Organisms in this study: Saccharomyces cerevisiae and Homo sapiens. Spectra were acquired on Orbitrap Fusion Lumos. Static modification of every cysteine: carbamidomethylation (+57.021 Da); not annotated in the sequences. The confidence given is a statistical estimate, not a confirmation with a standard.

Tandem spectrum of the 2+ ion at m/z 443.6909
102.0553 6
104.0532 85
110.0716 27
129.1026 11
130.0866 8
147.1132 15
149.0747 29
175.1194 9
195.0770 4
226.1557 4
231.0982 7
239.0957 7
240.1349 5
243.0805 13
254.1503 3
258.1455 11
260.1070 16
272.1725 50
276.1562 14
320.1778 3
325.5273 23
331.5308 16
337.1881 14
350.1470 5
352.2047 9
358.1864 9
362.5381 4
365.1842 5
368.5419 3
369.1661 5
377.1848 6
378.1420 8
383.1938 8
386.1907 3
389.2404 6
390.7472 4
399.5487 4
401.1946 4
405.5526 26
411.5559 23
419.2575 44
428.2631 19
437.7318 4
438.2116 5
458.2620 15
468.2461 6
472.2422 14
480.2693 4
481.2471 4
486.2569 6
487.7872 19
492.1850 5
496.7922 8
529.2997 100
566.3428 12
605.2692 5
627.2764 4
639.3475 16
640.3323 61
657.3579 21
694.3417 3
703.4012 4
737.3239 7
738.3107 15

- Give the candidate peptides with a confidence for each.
  MQAS[+79.9663]IEK
Confidence: 99%

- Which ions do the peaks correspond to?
  y1 (147.1132), y2 (276.1562), y3 (389.2404), y5 (627.2764), b2 (260.1070), y1-H2O (129.1026), y1-NH3 (130.0866), y2-H2O (258.1455), y4-H3PO4 (458.2620), y5-H3PO4 (529.2997), y6-H3PO4 (657.3579), y6-H2O (737.3239), y6-NH3 (738.3107), y6-H2O(2+) (369.1661), b2-NH3 (243.0805), E immonium (102.0553), M immonium (104.0532)

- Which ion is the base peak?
  What appears at m/z 529.2997 is y5-H3PO4, namely the last 5 residues (ASIEK), charge 1+ after loss of phosphoric acid.

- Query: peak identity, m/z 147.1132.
  The m/z 147.1132 peak is y1, meaning the last residue (K), charge 1+.

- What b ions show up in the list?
  b2.

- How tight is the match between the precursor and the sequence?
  +0.6 ppm, based on a calculated m/z of 443.6906.